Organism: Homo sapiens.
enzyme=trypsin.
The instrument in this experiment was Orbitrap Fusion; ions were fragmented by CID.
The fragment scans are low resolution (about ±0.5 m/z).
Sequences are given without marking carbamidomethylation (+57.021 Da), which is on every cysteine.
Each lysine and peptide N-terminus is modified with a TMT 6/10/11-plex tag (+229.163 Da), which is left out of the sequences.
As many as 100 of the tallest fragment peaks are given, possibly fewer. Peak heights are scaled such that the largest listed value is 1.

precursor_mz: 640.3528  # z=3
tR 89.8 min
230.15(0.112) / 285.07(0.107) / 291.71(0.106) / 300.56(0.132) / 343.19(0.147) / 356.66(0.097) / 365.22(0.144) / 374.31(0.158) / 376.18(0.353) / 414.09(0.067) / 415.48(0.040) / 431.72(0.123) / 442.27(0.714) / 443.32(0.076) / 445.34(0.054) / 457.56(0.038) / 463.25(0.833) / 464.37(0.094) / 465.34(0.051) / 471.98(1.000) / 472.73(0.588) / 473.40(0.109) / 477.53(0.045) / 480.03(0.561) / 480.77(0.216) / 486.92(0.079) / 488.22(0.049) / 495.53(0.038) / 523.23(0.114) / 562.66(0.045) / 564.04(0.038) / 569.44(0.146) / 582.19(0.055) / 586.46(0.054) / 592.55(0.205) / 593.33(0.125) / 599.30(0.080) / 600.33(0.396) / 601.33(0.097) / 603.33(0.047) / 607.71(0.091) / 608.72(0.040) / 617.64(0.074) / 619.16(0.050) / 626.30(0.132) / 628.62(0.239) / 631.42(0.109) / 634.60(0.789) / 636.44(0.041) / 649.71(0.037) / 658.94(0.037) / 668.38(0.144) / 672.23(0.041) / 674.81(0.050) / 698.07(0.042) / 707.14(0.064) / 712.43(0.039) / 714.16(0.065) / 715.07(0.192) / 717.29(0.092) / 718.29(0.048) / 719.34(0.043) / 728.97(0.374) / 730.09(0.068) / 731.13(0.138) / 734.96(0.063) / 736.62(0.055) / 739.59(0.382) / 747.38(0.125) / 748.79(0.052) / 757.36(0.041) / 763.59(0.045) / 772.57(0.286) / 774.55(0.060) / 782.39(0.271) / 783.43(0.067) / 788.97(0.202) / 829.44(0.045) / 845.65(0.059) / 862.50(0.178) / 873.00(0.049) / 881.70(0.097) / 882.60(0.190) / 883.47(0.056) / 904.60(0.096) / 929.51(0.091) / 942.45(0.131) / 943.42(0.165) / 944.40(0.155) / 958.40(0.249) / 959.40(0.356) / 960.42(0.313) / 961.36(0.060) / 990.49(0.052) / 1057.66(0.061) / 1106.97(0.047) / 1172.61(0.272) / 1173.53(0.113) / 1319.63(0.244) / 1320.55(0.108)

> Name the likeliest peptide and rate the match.
LVPENFQDFHSK (prob. 99%)

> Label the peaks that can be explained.
| m/z | ion |
|---|---|
| 376.18 | y1 |
| 463.25 | y2 |
| 600.33 | y3 |
| 747.38 | y4 |
| 862.50 | y5 |
| 431.72 | y5++ |
| 990.49 | y6 |
| 569.44 | y7++ |
| 626.30 | y8++ |
| 739.59 | y10++ |
| 788.97 | y11++ |
| 343.19 | b1 |
| 442.27 | b2 |
| 668.38 | b4 |
| 782.39 | b5 |
| 929.51 | b6 |
| 1057.66 | b7 |
| 1172.61 | b8 |
| 1319.63 | b9 |
| 728.97 | b10++ |
| 772.57 | b11++ |
| 445.34 | y2-H2O |
| 634.60 | p-H2O+++ |
| 443.32 | b2 13C |
| 464.37 | y2 13C |
| 601.33 | y3 13C |
| 783.43 | b5 13C |
| 1173.53 | b8 13C |
| 1320.55 | b9 13C |

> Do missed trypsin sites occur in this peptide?
The peptide contains none.

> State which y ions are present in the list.
y1, y2, y3, y4, y5, y6, y7, y8, y10 and y11.